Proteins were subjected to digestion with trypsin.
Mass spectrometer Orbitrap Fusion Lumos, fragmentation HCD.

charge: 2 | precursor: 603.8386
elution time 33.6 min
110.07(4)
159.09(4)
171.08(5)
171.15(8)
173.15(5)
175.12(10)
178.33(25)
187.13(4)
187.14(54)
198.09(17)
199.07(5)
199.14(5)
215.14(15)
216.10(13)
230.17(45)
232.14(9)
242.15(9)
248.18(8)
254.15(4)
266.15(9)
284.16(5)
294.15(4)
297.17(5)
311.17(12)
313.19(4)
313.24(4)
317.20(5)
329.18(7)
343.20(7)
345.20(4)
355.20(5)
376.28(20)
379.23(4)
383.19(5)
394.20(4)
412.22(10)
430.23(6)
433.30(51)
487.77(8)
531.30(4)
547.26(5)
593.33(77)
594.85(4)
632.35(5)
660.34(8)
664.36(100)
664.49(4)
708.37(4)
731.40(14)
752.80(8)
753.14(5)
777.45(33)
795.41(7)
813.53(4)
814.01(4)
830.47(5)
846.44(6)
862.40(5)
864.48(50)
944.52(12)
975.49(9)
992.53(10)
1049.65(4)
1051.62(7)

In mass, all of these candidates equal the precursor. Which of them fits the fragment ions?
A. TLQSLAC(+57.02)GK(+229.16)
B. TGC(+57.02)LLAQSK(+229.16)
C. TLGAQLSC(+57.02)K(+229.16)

Answer: A
Matched b and y ion counts: 10 for A, 1 for B and 5 for C.

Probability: 99%
Peaks accounted for:
mz,ion
376.28,y1
433.30,y2
593.33,y3
664.36,y4
777.45,y5
864.48,y6
992.53,y7
215.14,b2
343.20,b3
430.23,b4
487.77,y7-H2O++
412.22,b4-H2O
187.14,a2
198.09,internal QS-H2O
216.10,internal QS
242.15,internal LQ
311.17,internal LQS-H2O
329.18,internal LQS
230.17,cleaved tag